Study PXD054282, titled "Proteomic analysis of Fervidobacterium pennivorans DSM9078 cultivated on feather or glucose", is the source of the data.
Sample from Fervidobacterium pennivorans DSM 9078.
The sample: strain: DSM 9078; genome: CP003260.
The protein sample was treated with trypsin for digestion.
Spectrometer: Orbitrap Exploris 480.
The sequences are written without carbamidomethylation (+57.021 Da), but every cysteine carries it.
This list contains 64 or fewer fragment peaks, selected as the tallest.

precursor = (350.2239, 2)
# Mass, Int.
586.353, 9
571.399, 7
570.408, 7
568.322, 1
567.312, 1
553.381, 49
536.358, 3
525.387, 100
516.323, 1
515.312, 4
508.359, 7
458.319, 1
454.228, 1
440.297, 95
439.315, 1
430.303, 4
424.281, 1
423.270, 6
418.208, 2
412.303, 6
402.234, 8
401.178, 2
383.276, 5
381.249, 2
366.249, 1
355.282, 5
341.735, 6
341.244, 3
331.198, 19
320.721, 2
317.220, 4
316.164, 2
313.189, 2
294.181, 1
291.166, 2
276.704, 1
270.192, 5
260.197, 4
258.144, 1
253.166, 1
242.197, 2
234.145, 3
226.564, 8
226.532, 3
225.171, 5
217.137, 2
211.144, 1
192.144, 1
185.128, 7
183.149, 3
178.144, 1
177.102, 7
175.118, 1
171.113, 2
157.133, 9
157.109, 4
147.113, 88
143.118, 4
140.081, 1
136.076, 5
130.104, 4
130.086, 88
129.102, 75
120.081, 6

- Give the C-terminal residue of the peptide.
  Lysine, i.e. K.

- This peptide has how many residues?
  7 residues in total.

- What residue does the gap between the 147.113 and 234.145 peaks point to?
  They sit 87.032 apart, and that matches serine (S) (residue mass 87.032).

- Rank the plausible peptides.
  IAIAPSK 0.99

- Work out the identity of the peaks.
  147.11 = y1, 130.09 = y1-NH3, 129.10 = y1-H2O, 331.20 = y3, 586.35 = y6, 157.13 = a2, 402.23 = y4, 185.13 = b2, 130.10 = y1-H2O 13C, 234.15 = y2, 313.19 = y3-H2O

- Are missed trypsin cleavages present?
  No site was missed.